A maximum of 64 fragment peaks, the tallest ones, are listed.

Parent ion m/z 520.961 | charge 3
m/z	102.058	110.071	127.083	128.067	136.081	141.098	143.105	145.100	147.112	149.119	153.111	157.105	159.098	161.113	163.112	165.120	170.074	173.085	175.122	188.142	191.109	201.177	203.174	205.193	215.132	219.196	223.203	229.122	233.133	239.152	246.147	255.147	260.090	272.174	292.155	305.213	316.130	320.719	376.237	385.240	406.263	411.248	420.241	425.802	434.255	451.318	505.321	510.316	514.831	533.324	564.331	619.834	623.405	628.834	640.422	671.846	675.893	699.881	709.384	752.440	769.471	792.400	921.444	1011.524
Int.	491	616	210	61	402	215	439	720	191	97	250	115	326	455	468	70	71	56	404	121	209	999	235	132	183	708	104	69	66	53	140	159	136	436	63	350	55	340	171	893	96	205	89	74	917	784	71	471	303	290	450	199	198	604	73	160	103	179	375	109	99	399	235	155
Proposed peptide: (itraq8)-EVSGDEIVRPR
Conf.: 0.99
Modifications: an iTRAQ 8-plex tag on the N-terminus; Formula: C59[13C]7H113N20[15N]O22; Cleavages seen: 6 of 10; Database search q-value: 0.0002; Neutral mass: 1559.861 Da
Ions assigned: 175.122: y1+; 255.147: y2-NH3+; 260.090: SGD internal; 272.174: y2+; 305.213: cleaved tag; 320.719: y5++; 376.237: y6-H2O++; 385.240: y6++; 406.263: a1+; 411.248: y3-NH3+; 434.255: b1+; 505.321: a2+; 510.316: y4-NH3+; 533.324: b2+; 623.405: y5-NH3+; 640.422: y5+; 752.440: y6-NH3+; 769.471: y6+; 792.400: b5+; 921.444: b6+; 1011.524: y9-NH3+

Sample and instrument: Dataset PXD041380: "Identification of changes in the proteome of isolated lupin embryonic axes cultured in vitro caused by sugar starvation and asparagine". Organisms in this study: Lupinus albus and Lupinus mutabilis. Recorded for this sample: material: embryonic axes; time: 96 h in vitro culture; medium: Heller medium. The protease here was trypsin. Spectra from Q Exactive.